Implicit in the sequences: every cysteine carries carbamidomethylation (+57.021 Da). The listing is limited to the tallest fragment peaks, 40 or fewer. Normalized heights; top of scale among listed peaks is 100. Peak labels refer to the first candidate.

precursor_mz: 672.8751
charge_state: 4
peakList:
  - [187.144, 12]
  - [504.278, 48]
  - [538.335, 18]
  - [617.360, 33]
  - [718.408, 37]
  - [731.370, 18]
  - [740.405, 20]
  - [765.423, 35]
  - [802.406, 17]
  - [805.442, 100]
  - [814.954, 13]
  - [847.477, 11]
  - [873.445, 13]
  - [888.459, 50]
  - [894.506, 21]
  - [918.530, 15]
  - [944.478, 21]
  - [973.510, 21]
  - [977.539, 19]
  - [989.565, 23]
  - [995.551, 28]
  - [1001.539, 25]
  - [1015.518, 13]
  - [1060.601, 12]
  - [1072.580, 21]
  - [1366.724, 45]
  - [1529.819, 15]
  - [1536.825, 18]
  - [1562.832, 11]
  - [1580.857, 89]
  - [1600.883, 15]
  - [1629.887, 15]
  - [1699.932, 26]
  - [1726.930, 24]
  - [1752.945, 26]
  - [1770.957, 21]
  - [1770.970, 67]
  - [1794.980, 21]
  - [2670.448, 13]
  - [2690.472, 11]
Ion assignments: -
Candidate: no reliable match
Neutral mass: 2687.471 Da

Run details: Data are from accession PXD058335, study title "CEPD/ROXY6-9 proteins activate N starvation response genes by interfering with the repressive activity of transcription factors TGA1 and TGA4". Organism(s): Arabidopsis thaliana. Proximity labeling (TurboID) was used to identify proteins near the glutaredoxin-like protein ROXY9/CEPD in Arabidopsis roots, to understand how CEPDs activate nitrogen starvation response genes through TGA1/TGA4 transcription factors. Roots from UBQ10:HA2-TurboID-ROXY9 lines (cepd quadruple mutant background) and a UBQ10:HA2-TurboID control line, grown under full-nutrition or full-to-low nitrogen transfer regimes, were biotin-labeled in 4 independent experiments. Sample details: strain: Col-0; material: root; treatment: biotin 150 µM, 1 h; extract: streptavidin pull-down of biotinylated proteins. Proteolysis was carried out with trypsin. Mass spectrometer used: Q Exactive HF. Note that fragments of known charge are reported as if singly charged.